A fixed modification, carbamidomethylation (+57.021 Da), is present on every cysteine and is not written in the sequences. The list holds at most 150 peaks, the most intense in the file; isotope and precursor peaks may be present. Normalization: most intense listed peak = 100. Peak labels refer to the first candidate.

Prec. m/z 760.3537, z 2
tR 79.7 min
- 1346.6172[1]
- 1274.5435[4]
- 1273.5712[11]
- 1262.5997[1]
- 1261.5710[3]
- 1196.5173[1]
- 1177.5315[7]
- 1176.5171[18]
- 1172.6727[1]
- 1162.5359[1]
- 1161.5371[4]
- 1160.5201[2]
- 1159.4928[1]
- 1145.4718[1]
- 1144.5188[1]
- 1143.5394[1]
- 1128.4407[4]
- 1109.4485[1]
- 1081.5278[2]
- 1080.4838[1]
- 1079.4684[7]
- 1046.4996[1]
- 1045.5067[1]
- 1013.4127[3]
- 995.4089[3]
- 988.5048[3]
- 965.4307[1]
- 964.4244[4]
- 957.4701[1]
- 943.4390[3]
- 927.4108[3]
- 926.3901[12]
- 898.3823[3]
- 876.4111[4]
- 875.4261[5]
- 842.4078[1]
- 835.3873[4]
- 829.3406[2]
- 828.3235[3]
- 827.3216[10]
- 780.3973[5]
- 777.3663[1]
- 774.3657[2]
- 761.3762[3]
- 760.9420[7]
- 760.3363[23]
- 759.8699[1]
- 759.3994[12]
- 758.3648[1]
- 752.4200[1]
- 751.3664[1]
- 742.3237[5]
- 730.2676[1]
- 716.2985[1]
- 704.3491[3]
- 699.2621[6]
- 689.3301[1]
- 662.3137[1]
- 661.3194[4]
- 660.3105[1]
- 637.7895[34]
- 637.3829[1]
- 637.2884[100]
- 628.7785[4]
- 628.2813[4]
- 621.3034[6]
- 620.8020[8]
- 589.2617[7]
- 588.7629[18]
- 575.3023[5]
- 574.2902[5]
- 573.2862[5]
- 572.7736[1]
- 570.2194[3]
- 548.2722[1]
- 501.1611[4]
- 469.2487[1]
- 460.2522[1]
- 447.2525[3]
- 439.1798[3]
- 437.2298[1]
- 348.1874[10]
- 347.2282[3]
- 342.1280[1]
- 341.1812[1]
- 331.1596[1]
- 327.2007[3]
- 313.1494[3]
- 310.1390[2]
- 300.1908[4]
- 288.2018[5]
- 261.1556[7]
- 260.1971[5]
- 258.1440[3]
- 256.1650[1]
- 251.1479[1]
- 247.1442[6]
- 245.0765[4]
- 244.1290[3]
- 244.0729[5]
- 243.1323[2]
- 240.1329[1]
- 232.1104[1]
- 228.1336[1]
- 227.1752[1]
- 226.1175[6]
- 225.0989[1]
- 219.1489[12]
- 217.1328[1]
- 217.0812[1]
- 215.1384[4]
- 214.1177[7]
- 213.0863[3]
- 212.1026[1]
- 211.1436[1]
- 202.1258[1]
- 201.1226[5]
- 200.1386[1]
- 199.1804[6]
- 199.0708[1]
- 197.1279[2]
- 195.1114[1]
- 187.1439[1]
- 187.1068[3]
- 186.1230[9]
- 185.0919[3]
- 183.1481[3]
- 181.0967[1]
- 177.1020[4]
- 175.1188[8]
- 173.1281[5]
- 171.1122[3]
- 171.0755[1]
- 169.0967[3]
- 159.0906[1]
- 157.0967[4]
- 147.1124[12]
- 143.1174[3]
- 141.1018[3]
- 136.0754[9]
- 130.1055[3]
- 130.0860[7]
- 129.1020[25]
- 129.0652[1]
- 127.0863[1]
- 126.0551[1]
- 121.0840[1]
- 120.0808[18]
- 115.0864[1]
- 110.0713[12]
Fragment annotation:
147.1124	y1
261.1556	y2
348.1874	y3
447.2525	y4
704.3491	y6
835.3873	y7
964.4244	y8
1079.4684	y9
1176.5171	y10
588.7629	y10^2
1273.5712	y11
637.2884	y11^2
247.1442	b2
129.1020	y1-H2O
130.0860	y1-NH3
244.1290	y2-NH3
331.1596	y3-NH3
1159.4928	y10-NH3
628.2813	y11-H2O^2
628.7785	y11-NH3^2
219.1489	a2
169.0967	int(VS-H2O)
185.0919	int(PD-CO)
187.1068	int(VS)
195.1114	int(PP)
200.1386	int(QV-CO)
213.0863	int(PD)
217.0812	int(DE-CO)
228.1336	int(QV)
245.0765	int(DE)
310.1390	int(PPD)
342.1280	int(PDE)
439.1798	int(PPDE)
570.2194	int(PPDEM)
699.2621	int(PPDEME)
730.2676	int(PDEMEQ)
120.0808	immonium F
121.0840	immonium F isotope
130.1055	y1-H2O isotope
589.2617	y10^2 isotope
637.7895	y11^2 isotope
965.4307	y8 isotope
Top candidate: VFPPDEMEQVSNK
Confidence in the match: 90%
Modifications: none; Elemental formula: C66H102N16O23S; Precursor error: -6.3 ppm; Intensity explained: 50%; Cleavages seen: 10 of 12; Protein match: Mitochondrial carrier homolog 1 (Mtch1, Q791T5); Position in protein: 172-184; Observed mass: 1518.693 Da

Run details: The sample was sourced from Mus musculus. Experimental condition: genotype: wild type. The protease here was trypsin. Fragment spectra were generated by HCD and measured on Q Exactive Plus.